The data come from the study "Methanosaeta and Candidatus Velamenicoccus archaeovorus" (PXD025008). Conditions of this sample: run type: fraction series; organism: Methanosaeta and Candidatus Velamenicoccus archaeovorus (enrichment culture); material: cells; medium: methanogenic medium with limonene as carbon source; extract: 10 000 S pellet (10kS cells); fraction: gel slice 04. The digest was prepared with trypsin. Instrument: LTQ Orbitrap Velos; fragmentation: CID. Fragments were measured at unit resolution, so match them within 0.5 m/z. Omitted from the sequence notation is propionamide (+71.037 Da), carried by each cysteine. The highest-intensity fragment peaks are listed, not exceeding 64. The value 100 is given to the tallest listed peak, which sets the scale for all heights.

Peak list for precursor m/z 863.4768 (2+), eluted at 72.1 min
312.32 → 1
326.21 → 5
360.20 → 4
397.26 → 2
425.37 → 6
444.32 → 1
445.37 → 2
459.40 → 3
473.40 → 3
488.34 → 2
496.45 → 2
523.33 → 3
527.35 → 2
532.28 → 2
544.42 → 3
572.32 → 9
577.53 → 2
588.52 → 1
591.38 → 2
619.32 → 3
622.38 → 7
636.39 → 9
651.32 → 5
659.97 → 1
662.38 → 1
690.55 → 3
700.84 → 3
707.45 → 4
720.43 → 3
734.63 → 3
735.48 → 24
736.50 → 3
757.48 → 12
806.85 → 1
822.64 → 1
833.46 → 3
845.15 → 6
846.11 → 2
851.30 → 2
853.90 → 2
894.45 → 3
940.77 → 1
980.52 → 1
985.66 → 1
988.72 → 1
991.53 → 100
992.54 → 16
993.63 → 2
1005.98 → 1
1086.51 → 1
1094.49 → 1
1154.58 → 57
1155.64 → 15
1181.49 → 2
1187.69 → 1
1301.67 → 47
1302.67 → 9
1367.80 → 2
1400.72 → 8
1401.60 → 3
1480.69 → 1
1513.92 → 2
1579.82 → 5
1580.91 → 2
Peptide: LVLVFYPQDYELVK (confidence 99%)
Molecular formula: C85H128N16O22
Monoisotopic mass: 1724.9389 Da
Precursor error: +0.1 ppm
Explained intensity: 78%
Bonds covered: 8 of 13
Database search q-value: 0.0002
Neutral mass: 1724.939 Da
Peak identities: 326.21: b3; 425.37: b4; 488.34: y4; 496.45: y8²⁺; 544.42: a5; 572.32: b5; 700.84: y11²⁺; 707.45: a6; 735.48: b6; 736.50: b6+i; 757.48: y12²⁺; 894.45: y7; 991.53: y8; 992.54: y8+i; 1154.58: y9; 1155.64: y9+i; 1301.67: y10; 1302.67: y10+i; 1400.72: y11; 1401.60: y11+i; 1513.92: y12; 1579.82: b13; 1580.91: b13+i